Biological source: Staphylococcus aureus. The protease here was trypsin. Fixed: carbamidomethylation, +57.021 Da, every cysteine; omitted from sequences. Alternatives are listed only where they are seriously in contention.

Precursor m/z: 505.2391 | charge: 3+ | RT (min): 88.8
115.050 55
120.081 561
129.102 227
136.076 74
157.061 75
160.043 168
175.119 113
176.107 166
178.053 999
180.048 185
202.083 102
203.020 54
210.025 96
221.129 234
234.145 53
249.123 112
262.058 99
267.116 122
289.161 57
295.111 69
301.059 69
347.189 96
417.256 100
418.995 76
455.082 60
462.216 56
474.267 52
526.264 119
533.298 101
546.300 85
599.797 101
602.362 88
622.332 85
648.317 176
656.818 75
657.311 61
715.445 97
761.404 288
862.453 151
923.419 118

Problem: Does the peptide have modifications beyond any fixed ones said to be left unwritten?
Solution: Modifications to report: none.

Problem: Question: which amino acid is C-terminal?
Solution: R, arginine.

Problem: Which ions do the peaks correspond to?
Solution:
y1: 175.119
y2: 289.161
y3: 417.256
y4: 546.300
y5++: 347.189
y7: 923.419
y7++: 462.216
y8++: 526.264
y9++: 599.797
y10++: 656.818
b2: 202.083
Imm-F: 120.081

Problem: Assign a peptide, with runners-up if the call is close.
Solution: SNNFKDDFEKNR
Chance of being right: 0.99